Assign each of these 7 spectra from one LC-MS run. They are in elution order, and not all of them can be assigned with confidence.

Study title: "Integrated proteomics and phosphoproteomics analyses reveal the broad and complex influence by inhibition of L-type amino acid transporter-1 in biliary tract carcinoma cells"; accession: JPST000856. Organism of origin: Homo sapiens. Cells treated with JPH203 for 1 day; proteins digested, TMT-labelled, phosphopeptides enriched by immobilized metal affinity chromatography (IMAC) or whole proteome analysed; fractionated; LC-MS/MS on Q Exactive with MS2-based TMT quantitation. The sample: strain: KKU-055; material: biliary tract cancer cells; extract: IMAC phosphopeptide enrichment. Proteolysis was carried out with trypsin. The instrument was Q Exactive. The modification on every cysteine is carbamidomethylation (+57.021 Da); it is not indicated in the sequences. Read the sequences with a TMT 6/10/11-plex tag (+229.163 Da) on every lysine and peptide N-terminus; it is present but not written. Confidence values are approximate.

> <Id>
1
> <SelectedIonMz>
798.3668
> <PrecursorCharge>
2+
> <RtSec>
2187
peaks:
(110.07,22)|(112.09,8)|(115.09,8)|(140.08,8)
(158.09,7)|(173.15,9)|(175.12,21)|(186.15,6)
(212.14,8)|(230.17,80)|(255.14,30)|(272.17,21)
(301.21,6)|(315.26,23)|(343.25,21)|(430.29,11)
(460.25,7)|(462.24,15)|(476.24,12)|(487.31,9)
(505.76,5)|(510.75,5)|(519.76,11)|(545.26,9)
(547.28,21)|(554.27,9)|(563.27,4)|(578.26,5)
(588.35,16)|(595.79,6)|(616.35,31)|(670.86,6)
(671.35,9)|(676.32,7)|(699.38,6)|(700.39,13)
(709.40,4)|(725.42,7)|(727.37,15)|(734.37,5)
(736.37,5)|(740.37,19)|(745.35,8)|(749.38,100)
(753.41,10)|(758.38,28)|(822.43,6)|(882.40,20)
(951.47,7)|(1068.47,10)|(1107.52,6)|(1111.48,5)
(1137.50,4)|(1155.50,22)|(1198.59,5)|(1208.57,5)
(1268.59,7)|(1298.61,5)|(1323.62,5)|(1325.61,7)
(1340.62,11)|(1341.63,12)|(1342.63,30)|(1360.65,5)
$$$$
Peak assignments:
precursor-H3PO4(2+): 749.38
whole tag: 230.17
b4: 616.35
y2-NH3: 255.14
a1: 315.26
immonium H: 110.07
y11-H3PO4: 1155.50
b1: 343.25
y2: 272.17
y5: 547.28
y1: 175.12
y8-H3PO4: 882.40
a4: 588.35
b7-H3PO4(2+): 476.24
b2: 430.29
b8-H3PO4(2+): 519.76
b5: 753.41
y10-H3PO4: 1068.47
b3: 487.31
immonium R-NH3: 112.09
y7-H3PO4: 745.35
y4: 460.25
y1-NH3: 158.09
y6: 676.32
b7-H3PO4: 951.47
b6-H3PO4: 822.43
y11-H3PO4(2+): 578.26
b9-H3PO4(2+): 563.27
Top candidate: LSGEHS(ph)ESSTPR
Est. probability: 0.99
Runners-up: none found
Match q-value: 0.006
From protein: Pogo transposable element with ZNF domain (POGZ, Q7Z3K3)

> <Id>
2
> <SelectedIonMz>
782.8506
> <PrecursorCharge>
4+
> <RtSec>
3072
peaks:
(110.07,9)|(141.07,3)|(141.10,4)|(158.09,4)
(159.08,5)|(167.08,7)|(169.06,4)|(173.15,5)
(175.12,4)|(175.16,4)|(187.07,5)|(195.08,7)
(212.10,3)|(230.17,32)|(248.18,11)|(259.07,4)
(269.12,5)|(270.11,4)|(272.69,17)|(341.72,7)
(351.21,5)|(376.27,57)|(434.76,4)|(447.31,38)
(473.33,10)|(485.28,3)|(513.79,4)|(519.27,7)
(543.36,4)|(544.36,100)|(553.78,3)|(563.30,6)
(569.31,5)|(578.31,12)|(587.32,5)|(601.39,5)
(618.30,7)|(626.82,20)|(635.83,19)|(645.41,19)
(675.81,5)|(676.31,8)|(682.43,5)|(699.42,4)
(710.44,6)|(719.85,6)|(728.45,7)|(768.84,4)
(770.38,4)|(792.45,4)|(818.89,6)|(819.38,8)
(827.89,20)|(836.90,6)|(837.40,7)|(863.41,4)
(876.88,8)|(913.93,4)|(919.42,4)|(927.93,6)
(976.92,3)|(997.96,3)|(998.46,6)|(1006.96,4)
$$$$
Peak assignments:
y3: 544.36
y1: 376.27
y2: 447.31
whole tag: 230.17
y4: 645.41
y3(2+): 272.69
b8-H3PO4(2+): 578.31
b9-NH3(2+) isotope: 676.31
b4-H3PO4(2+): 341.72
b8-H2O(2+): 618.30
b6(2+): 519.27
y5-CH4SO: 728.45
int. GE: 187.07
int. AS: 159.08
b4-H3PO4: 682.43
b9-NH3(2+): 675.81
b11-NH3(2+): 768.84
b7-H3PO4(2+): 513.79
y5: 792.45
b5-H3PO4(2+): 434.76
int. GE-H2O: 169.06
int. AS-H2O: 141.07
b7-H2O(2+): 553.78
Top candidate: RRAS(ph)WASENGET(ph)DAEGTQM(ox)TPAK at M+1
Est. probability: 0.50
Runners-up: RRAS(ph)WASENGETDAEGT(ph)QM(ox)TPAK at M+1, probability 0.30; RRAS(ph)WAS(ph)ENGETDAEGTQM(ox)TPAK at M+1, probability 0.15
The doubt is over which residue is modified.
From protein: General transcription factor 3C polypeptide 1 (GTF3C1, Q12789)

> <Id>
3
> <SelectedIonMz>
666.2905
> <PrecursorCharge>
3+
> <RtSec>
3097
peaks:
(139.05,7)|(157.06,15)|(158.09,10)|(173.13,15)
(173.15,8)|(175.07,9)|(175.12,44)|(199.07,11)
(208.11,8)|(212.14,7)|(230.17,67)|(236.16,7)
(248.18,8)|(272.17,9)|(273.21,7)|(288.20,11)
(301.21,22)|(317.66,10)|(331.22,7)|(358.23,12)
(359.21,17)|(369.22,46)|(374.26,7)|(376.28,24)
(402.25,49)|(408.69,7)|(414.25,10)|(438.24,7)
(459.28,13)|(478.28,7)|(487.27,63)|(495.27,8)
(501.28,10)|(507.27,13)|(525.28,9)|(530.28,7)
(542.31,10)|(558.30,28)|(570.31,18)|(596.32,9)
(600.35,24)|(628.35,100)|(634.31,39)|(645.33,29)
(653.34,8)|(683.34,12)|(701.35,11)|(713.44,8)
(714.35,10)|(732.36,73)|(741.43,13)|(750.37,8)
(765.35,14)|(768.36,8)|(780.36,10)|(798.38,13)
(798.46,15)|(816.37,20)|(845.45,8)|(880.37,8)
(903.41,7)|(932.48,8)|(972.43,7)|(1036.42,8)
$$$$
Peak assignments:
y8-H3PO4: 732.36
whole tag: 230.17
b2: 487.27
y1: 175.12
b3: 634.31
y7-H3PO4: 645.33
y6-H3PO4: 558.30
b5-CH4SO: 816.37
b3-CH4SO: 570.31
b1: 359.21
b4: 765.35
a2: 459.28
y2: 288.20
b4-CH4SO: 701.35
y4-H3PO4: 414.25
y1-NH3: 158.09
y5-H3PO4: 501.28
y9-H3PO4: 845.45
b7-H2O: 1036.42
y10-H3PO4: 932.48
b5: 880.37
a1: 331.22
b6-CH4SO: 903.41
Top candidate: EQM(ox)MN(deam)SSISSGSGS(ph)LR
Est. probability: 0.85
Runners-up: none found
From protein: Disks large homolog 1 (DLG1, Q12959)

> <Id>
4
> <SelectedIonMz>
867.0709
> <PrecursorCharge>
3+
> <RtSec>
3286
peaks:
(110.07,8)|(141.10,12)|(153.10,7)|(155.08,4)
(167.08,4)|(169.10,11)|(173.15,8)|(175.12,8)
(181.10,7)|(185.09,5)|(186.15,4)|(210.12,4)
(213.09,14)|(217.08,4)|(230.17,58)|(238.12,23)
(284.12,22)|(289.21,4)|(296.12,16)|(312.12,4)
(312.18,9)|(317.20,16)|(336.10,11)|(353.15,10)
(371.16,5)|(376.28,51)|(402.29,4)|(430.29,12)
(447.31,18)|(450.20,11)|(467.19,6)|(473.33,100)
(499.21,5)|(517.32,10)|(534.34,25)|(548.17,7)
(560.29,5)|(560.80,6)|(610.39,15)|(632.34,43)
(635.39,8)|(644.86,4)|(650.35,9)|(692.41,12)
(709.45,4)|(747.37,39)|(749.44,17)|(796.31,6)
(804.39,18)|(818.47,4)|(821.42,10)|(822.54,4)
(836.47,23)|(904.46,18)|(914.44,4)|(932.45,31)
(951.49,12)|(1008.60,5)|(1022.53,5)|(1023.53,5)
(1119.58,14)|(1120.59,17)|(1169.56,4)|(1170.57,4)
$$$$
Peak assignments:
whole tag: 230.17
y1: 376.28
b4: 632.34
y3: 534.34
y7: 836.47
int. DPA: 284.12
y2: 447.31
y6: 749.44
y10 isotope: 1120.59
b1: 317.20
y10: 1119.58
y8: 951.49
b2: 430.29
y5: 692.41
int. PGT(ph): 336.10
b3: 517.32
y4: 635.39
int. PGT(ph)PD: 548.17
y10(2+) isotope: 560.80
y9 isotope: 1023.53
y10(2+): 560.29
y9: 1022.53
int. PADS: 371.16
a2: 402.29
b7-NH3: 914.44
a1: 289.21
Top candidate: SLSDNGQPGT(ph)PDPADSGGTSAK at M+2
Est. probability: 0.80
Runners-up: SLS(ph)DN(deam)GQPGTPDPADSGGTSAK at M+1, probability 0.15
From protein: Small subunit processome component 20 homolog (UTP20, O75691)

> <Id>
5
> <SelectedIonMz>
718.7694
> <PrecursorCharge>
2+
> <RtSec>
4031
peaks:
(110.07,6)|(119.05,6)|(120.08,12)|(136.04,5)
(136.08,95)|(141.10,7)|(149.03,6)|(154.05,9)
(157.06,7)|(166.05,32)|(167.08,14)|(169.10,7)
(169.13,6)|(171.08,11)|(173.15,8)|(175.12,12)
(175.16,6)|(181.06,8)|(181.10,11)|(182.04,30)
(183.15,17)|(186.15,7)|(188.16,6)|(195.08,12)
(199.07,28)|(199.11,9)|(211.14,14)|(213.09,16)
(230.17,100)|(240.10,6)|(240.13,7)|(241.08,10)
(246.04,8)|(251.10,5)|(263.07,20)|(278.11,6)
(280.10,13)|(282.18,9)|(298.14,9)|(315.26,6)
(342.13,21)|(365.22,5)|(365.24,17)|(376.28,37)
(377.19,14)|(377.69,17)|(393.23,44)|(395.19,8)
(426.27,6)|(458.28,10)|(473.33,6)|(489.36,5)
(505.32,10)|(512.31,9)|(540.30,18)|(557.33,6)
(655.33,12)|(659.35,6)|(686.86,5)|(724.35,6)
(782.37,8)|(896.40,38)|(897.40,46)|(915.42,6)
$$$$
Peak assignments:
whole tag: 230.17
immonium Y: 136.08
b1: 393.23
b6-H3PO4: 896.40
y1: 166.05
y2-NH3: 263.07
b2: 540.30
a1: 365.24
y2: 280.10
b3: 655.33
immonium F: 120.08
a2: 512.31
b4-H3PO4: 724.35
Top candidate: YFDS(ph)GDYNM(ox)
Est. probability: 0.99
Runners-up: none found

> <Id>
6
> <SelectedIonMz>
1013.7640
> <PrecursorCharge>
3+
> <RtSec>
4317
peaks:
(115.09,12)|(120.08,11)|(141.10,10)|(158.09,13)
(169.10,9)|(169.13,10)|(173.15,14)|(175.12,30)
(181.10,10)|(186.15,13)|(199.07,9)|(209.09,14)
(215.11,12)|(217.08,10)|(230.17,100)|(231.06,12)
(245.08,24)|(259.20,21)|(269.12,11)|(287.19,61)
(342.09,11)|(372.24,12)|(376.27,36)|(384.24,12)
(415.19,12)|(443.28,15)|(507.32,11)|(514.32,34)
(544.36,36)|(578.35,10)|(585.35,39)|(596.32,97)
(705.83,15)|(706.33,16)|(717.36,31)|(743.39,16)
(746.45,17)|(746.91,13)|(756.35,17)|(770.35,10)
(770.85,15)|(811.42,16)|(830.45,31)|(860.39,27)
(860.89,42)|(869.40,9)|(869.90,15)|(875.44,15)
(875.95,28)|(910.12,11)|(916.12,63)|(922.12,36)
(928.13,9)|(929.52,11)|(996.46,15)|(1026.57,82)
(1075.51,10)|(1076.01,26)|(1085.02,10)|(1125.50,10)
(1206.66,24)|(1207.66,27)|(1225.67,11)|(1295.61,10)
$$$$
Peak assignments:
whole tag: 230.17
b4: 596.32
y12: 1026.57
b1: 287.19
y10: 830.45
y9: 717.36
y1: 175.12
y18-H3PO4(2+) isotope: 875.95
y14-H3PO4 isotope: 1207.66
y14-H3PO4: 1206.66
a1: 259.20
b5: 743.39
y18-H3PO4(2+): 875.44
y1-NH3: 158.09
b2: 384.24
y2-NH3: 215.11
int. EER: 415.19
y11: 929.52
immonium F: 120.08
Top candidate: GPPDFS(ph)S(ph)DEEREPT(ph)PVLGSGAAAAGR
Est. probability: 0.90
Runners-up: none found
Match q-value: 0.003
From protein: Lamina-associated polypeptide 2, isoform alpha (TMPO, P42166)

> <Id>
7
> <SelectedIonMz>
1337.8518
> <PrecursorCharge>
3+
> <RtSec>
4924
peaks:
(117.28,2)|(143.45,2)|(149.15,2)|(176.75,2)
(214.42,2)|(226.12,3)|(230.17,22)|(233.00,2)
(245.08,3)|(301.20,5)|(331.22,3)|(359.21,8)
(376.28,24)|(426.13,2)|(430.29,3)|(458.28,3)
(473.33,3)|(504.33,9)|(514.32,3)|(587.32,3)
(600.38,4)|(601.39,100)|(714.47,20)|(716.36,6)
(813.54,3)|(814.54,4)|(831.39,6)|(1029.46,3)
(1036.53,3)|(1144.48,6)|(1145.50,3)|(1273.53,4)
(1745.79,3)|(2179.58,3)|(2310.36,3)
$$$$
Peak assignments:
y3: 601.39
y1: 376.28
whole tag: 230.17
y4: 714.47
y2: 504.33
b1: 359.21
b5: 831.39
b4: 716.36
b8-H3PO4: 1144.48
y3(2+): 301.20
b9-H3PO4: 1273.53
b3: 587.32
a1: 331.22
int. ED: 245.08
int. PQ: 226.12
b7-H3PO4: 1029.46
y5: 813.54
a2: 430.29
b2: 458.28
Top candidate: EVEEDS(ph)EDEEMSEDEEDDS(ph)S(ph)GEEVVIPQK
Est. probability: 0.30
Runners-up: EVEEDS(ph)EDEEMS(ph)EDEEDDSS(ph)GEEVVIPQK, probability 0.30; EVEEDS(ph)EDEEMS(ph)EDEEDDS(ph)SGEEVVIPQK, probability 0.25
The doubt is over which residue is modified.
From protein: Nucleolin (NCL, P19338)